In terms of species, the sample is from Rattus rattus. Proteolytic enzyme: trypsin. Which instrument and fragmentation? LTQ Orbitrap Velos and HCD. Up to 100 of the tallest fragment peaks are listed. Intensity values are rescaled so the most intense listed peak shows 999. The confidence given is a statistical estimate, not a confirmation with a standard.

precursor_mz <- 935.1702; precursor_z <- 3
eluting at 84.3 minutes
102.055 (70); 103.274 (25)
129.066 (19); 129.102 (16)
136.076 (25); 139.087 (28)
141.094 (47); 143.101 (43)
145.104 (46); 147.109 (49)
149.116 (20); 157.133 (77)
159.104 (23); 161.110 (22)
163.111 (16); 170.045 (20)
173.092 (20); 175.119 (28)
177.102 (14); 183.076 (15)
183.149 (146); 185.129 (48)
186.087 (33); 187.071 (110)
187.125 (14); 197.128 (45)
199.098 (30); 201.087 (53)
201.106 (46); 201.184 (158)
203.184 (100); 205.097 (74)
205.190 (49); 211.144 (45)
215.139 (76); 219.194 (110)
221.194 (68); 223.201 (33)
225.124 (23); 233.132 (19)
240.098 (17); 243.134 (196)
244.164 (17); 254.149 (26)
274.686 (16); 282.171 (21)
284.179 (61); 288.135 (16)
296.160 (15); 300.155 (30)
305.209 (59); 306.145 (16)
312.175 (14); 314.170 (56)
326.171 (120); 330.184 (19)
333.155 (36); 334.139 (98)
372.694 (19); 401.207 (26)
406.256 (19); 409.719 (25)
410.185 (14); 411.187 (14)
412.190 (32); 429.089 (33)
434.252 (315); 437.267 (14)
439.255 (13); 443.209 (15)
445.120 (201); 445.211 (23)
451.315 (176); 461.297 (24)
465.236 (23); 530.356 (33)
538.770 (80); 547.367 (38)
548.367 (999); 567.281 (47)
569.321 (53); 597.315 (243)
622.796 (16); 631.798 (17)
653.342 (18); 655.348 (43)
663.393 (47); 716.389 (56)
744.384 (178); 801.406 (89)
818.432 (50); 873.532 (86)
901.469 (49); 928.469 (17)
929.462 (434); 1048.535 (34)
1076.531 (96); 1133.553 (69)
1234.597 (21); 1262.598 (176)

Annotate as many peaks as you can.
451.315  y1
548.367  y2
274.686  y2 2+
663.393  y3
873.532  y5
437.267  y5 2+
434.252  b1
597.315  b2
744.384  b3
801.406  b4
929.462  b5
1076.531  b6
1133.553  b7
1262.598  b8
530.356  y2-H2O
406.256  a1
569.321  a2
716.389  a3
901.469  a5
1048.535  a6
1234.597  a8
157.133  internal AI-CO
173.092  internal EA-CO
177.102  internal FG-CO
183.076  internal EA-H2O
183.149  internal LP-CO
185.129  internal AI
186.087  internal GQ
187.071  internal GE
201.087  internal EA
205.097  internal FG
211.144  internal LP
215.139  internal EI-CO
225.124  internal EI-H2O
243.134  internal EI
296.160  internal IEA-H2O
300.155  internal GEI
314.170  internal IEA
326.171  internal PID
333.155  internal FGQ
334.139  internal FGE
439.255  internal LPID
443.209  internal EIEA
102.055  imm E
136.076  imm Y
305.209  whole tag

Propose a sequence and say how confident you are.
{"(itraq8)-EYFGQFGEIEAIELPIDPK(itraq8)": "99%"}

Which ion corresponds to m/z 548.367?
The identity of the m/z 548.367 peak is y2: the last 2 residues (PK), charge 1+.

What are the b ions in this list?
b1, b2, b3, b4, b5, b6, b7 and b8.

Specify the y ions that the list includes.
y1, y2, y3 and y5.

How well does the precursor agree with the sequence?
The calculated m/z is 935.1720, so the error is -1.9 ppm.